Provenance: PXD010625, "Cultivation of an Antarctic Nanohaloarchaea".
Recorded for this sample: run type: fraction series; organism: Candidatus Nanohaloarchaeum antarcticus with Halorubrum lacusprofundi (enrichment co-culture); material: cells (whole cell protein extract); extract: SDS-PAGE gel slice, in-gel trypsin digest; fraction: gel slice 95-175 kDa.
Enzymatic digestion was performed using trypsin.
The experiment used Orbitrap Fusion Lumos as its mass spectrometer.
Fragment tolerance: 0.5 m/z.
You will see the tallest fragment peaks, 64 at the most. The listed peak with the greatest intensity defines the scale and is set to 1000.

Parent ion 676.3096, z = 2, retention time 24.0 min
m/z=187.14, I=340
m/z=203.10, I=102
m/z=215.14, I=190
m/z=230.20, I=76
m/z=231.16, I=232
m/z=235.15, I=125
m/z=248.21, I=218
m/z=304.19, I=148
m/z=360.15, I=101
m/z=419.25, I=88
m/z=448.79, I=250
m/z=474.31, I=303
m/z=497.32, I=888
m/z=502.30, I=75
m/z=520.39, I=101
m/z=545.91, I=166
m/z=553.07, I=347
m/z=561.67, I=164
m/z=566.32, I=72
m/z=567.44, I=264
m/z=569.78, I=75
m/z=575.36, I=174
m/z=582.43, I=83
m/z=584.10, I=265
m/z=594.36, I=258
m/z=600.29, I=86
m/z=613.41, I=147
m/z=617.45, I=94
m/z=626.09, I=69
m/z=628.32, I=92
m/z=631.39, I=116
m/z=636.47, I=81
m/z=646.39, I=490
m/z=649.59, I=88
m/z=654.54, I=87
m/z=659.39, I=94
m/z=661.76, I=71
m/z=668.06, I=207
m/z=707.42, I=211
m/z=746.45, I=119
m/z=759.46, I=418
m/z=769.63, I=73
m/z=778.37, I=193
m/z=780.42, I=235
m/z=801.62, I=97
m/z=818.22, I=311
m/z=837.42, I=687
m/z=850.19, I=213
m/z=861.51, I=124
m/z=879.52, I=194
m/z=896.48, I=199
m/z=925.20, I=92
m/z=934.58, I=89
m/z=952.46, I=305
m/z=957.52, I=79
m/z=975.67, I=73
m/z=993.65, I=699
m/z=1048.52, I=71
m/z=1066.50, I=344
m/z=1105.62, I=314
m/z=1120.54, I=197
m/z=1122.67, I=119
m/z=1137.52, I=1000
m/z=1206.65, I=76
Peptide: TIANDGPTYDER - 99%
Modifications: none; Chemical formula: C56H86N16O23; Calculated mass: 1350.6052 Da; Mass error: -0.4 ppm; Bond coverage: 9 of 11; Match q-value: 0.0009
Ions assigned: 304.19: y2 +ER; 419.25: y3 +D; 582.43: y4 +Y; 780.42: y6 +PT; 837.42: y7 +G; 952.46: y8 +D; 1066.50: y9 +N; 1137.52: y10 +A; 626.09: y11²⁺ +I; 215.14: b2 +TI; 1120.54: y10-NH3; 497.32: b5-H2O; 187.14: a2